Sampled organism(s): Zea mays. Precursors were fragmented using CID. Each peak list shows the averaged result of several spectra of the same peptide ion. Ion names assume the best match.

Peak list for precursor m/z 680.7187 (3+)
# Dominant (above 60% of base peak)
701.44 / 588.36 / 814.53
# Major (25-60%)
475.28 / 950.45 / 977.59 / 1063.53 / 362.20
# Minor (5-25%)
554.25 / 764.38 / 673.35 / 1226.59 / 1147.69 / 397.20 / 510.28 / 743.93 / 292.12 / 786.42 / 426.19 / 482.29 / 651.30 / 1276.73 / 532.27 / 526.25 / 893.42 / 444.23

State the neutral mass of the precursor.
It is 2039.134 Da, since (m/z − 1.00728) × 3 gives that value.

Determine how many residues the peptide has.
17 residues in total.

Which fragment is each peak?
y3 +TNK	362.20
y4 +I	475.28
y5 +L	588.36
y6 +L	701.44
y7 +L	814.53
y8 +Y	977.59
y10 +GL	1147.69
y11 +E	1276.73
y13++ +PI	743.93
b3 +YVY	426.19
b4 +Q	554.25
b5 +P	651.30
b6 +I	764.38
b7 +E	893.42
b8 +G	950.45
b9 +L	1063.53
b10 +Y	1226.59
a4	526.25
YQ internal	292.12
PIEG internal	397.20
PIEGL internal	510.28
PIEGLY internal	673.35

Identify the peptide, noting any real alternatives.
YVYQPIEGLYLLLITNK
Probability correct: 0.99

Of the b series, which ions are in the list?
b3, b4, b5, b6, b7, b8, b9 and b10.

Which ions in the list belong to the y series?
y3, y4, y5, y6, y7, y8, y10, y11 and y13.